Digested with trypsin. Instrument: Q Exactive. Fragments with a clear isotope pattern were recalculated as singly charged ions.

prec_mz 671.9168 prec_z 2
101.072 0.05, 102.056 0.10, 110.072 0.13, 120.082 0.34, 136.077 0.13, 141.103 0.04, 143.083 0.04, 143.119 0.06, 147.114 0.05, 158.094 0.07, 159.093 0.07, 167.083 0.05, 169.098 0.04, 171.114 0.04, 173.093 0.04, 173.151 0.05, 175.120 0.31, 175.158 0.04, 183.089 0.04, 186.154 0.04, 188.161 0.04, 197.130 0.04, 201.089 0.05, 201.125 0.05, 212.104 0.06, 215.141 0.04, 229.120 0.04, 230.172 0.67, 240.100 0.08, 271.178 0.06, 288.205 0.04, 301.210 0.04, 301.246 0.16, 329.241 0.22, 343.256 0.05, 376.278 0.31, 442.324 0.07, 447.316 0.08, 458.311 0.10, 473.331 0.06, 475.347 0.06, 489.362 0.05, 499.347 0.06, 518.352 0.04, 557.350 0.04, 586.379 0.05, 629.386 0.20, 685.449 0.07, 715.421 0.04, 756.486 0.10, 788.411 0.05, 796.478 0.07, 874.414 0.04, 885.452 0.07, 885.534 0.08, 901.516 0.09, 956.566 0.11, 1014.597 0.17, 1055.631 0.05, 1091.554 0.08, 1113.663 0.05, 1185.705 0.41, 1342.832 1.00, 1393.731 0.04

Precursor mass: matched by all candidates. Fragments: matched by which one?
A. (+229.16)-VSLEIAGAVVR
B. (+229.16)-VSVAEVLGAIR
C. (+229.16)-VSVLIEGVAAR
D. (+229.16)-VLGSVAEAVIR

Select D ((+229.16)-VLGSVAEAVIR).

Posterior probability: 99%
Labelled peaks: y1 = 175.120 | y2 = 288.205 | y4 = 458.311 | y9 = 901.516 | y10 = 1014.597 | b1 = 329.241 | b2 = 442.324 | b3 = 499.347 | b4 = 586.379 | b5 = 685.449 | b6 = 756.486 | b7 = 885.534 | b8 = 956.566 | b9 = 1055.631 | y1-NH3 = 158.094 | y2-NH3 = 271.178 | a1 = 301.246 | prec = 1342.832 | immonium E = 102.056 | intact tag = 230.172